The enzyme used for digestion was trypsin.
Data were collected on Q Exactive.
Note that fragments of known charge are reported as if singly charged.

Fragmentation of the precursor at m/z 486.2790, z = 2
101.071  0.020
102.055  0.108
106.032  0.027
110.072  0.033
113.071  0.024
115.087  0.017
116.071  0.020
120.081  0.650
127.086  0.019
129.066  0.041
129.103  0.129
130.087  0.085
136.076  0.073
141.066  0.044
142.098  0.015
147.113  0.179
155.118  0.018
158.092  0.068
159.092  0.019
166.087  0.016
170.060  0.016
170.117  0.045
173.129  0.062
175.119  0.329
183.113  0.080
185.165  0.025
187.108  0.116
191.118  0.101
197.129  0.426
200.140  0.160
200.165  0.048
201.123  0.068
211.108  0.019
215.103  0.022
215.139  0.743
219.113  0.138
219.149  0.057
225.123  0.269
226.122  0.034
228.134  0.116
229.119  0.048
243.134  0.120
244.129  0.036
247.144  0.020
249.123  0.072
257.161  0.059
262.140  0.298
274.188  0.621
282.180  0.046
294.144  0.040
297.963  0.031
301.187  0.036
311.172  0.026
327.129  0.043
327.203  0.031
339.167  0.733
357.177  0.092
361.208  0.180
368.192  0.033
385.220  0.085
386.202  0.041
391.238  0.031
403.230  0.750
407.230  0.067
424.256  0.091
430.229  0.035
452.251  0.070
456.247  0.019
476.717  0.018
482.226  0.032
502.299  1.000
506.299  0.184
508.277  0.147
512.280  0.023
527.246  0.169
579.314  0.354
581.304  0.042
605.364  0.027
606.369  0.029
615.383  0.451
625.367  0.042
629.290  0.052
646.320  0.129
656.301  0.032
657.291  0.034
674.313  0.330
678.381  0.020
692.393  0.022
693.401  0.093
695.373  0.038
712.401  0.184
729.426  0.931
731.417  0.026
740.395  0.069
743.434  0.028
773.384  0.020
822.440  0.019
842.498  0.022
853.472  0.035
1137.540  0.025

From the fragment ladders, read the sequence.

Converting the precursor at m/z 486.2790 (2+) to neutral mass gives 970.543 Da.

y fragments, read from the C-terminus, starting with one water and one proton (19.018):
y1 175.119: +156.101 = R
y2 274.188: +99.069 = V
y3 403.230: +129.042 = E
y4 502.299: +99.069 = V
y5 615.383: +113.084 = L/I
y6 729.426: +114.043 = N
Gap between the last y ion and the whole peptide (MH+): 242.12 = possibly E + L/I, or K + N (order not shown)

b ions, from the N-terminus, starting at a proton (1.007):
b2 243.134: +242.127 = possibly E + L/I, or K + N (order not shown)
b3 357.177: +114.043 = N

So far the sequence reads [242.127]NLVEVR, with masses in place of the unread parts. L stands for leucine or isoleucine, which have the same mass.

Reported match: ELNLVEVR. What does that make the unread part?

242.127 = EL (calculated 242.127)
Calculated mass 970.545 Da; observed 970.543 Da.

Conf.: very strong, 99%
Interpreted peaks: [(175.119, "y1"), (274.188, "y2"), (403.230, "y3"), (502.299, "y4"), (615.383, "y5"), (729.426, "y6"), (243.134, "b2"), (357.177, "b3"), (158.092, "y1-NH3"), (257.161, "y2-NH3"), (385.220, "y3-H2O"), (386.202, "y3-NH3"), (712.401, "y6-NH3"), (225.123, "b2-H2O"), (339.167, "b3-H2O"), (452.251, "b4-H2O"), (102.055, "a1"), (215.139, "a2"), (200.140, "internal-LN-CO"), (201.123, "internal-VE-CO"), (211.108, "internal-VE-H2O"), (228.134, "internal-LN"), (229.119, "internal-VE"), (327.203, "internal-NLV"), (456.247, "internal-NLVE")]